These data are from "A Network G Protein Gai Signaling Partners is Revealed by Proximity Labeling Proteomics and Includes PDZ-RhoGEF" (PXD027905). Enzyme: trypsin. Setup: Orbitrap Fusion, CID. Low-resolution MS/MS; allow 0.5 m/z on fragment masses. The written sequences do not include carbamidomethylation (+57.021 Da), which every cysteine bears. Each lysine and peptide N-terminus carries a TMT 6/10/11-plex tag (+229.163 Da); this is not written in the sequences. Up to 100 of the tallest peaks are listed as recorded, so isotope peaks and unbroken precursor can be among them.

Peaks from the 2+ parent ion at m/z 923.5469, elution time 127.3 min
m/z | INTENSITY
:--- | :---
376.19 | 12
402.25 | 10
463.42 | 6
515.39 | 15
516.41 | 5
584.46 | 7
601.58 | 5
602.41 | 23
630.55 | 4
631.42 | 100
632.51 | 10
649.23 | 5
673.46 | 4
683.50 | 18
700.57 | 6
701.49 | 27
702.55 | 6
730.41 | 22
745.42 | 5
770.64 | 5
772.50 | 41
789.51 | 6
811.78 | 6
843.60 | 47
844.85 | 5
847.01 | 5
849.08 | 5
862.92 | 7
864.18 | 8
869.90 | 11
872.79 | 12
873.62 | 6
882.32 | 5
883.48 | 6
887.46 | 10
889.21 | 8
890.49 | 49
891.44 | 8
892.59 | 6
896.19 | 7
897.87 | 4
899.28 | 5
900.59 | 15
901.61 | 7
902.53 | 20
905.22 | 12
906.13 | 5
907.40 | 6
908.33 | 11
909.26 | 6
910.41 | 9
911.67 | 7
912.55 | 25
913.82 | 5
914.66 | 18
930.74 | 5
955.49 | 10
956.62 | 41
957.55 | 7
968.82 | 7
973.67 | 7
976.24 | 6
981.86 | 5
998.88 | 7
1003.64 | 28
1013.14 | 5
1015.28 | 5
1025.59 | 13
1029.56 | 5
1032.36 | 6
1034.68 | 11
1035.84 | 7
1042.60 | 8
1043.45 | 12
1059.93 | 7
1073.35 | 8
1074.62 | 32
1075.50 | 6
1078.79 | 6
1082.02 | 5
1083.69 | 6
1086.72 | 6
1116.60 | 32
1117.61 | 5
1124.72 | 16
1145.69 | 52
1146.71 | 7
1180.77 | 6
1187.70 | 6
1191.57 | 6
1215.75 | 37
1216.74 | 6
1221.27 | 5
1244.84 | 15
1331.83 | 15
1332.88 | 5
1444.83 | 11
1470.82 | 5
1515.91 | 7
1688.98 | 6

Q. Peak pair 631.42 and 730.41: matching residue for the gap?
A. Peak-to-peak difference 98.99; matches valine (V), residue mass 99.07.

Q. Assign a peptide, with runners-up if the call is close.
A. TALSVAALCVPASK (near certain, 99%)

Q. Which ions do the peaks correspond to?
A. 376.19 y1+ +K, 463.42 y2+ +S, 631.42 y4+ +PA, 730.41 y5+ +V, 890.49 y6+ +C, 1003.64 y7+ +L, 1074.62 y8+ +A, 1145.69 y9+ +A, 1244.84 y10+ +V, 1331.83 y11+ +S, 1444.83 y12+ +L, 1515.91 y13+ +A, 402.25 b2+ +TA, 515.39 b3+ +L, 602.41 b4+ +S, 701.49 b5+ +V, 772.50 b6+ +A, 843.60 b7+ +A, 956.62 b8+ +L, 1116.60 b9+ +C, 1215.75 b10+ +V, 1470.82 b13+ +PAS, 584.46 b4-H2O+, 683.50 b5-H2O+, 673.46 a5+, 1187.70 a10+, 914.66 prec-H2O++, 632.51 y4+ iso1, 702.55 b5+ iso1, 891.44 y6+ iso1, 957.55 b8+ iso1, 1075.50 y8+ iso1, 1117.61 b9+ iso1, 1146.71 y9+ iso1, 1216.74 b10+ iso1, 1332.88 y11+ iso1

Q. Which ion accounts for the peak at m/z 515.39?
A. m/z: 515.39 | Ion: b3+ | Description: the first 3 residues (TAL), charge 1+

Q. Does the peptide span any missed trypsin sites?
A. None.

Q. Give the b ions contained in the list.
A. b2, b3, b4, b5, b6, b7, b8, b9, b10 and b13.